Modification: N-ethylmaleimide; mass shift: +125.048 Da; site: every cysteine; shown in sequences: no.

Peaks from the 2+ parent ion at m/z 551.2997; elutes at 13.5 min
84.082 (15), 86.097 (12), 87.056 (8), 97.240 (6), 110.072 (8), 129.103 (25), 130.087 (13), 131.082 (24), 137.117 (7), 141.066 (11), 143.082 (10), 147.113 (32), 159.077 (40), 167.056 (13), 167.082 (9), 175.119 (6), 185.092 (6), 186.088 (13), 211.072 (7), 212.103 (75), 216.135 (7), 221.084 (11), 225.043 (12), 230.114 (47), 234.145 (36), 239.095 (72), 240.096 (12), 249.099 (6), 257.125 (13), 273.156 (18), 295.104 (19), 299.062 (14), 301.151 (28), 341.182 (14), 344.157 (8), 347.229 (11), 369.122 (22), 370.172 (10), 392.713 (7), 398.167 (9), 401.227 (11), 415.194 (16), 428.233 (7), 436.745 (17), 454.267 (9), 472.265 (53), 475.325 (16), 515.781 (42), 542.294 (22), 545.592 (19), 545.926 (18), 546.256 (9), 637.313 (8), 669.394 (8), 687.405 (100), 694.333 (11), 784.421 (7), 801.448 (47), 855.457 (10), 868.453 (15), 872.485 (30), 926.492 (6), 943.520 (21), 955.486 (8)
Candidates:
- ASAANPDKISK, probability 99%
Chemical formula: C46H80N14O17 | Calculated mass: 1100.5826 Da | Matched intensity: 75% | Source protein: Succinate dehydrogenase [ubiquinone] flavoprotein subunit, mitochondrial (SdhA, Q94523) | Protein positions: 40-50 | Neutral mass: 1100.585 Da | Termini: one end was not made by the enzyme
Ions assigned: 147.113 = y1, 234.145 = y2, 347.229 = y3, 475.325 = y4, 687.405 = y6, 801.448 = y7, 401.227 = y7++, 872.485 = y8, 436.745 = y8++, 943.520 = y9, 472.265 = y9++, 515.781 = y10++, 159.077 = b2, 230.114 = b3, 301.151 = b4, 415.194 = b5, 868.453 = b9, 955.486 = b10, 129.103 = y1-H2O, 130.087 = y1-NH3, 216.135 = y2-H2O, 669.394 = y6-H2O, 784.421 = y7-NH3, 392.713 = y7-NH3++, 855.457 = y8-NH3, 428.233 = y8-NH3++, 926.492 = y9-NH3, 141.066 = b2-H2O, 212.103 = b3-H2O, 398.167 = b5-NH3, 131.082 = a2, 273.156 = a4, 542.294 = p-H2O++, 143.082 = int(AA), 186.088 = int(AN), 257.125 = int(AAN), 341.182 = int(PDK), 344.157 = int(SAAN), 454.267 = int(PDKI), 84.082 = imm(K-NH3), 86.097 = imm(L/I), 87.056 = imm(N)

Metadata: Material from Drosophila melanogaster was analysed. Recorded for this sample: strain: S2R+; material: cells; silac mix: Hakai knockdown (heavy) vs lacZ control knockdown (light), forward. The digestion used trypsin. Setup: Q Exactive Plus, HCD.